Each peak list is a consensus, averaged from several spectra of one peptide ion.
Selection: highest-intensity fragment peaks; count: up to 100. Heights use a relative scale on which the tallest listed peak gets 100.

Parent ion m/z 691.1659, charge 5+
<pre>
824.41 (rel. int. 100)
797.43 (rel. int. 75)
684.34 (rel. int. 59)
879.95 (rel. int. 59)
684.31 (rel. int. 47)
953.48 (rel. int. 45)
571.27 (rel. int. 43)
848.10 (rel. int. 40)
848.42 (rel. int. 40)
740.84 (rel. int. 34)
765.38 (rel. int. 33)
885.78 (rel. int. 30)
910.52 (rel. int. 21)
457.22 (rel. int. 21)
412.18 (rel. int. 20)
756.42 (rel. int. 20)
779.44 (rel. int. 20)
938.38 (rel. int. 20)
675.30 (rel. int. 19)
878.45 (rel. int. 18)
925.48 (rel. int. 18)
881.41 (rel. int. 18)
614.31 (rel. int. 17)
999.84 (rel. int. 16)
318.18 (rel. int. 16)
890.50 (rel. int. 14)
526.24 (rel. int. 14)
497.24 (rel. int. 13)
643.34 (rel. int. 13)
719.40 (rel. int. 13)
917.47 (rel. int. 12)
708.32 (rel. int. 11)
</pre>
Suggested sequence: ALGVDDLLLAPEARPDVLLITQSLDDHC(cam)HVR 90%
Chemical formula: C150H247N43O48S
Calculated monoisotopic mass: 3450.7929 Da
Intensity explained: 65%
Backbone bonds with an ion: 11 of 30
Order not fixed by the main ion series: A1-D6, P11-L19, T21-S23, H27-R31
Ion assignments: 412.18 [y6^2+], 457.22 [internal DDLL], 526.24 [y8^2+], 571.27 [b6], 675.30 [y11-H2O^2+], 684.31 [y11^2+], 684.34 [b7], 708.32 [y5], 740.84 [y12^2+], 779.44 [b8-H2O], 797.43 [b8], 824.41 [y21^3+], 848.10 [y22^3+], 848.42 [y22^3+ 13C], 885.78 [y23^3+], 910.52 [b9], 938.38 [y7]

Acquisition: Sample species: Zea mays. Dissociation method: CID.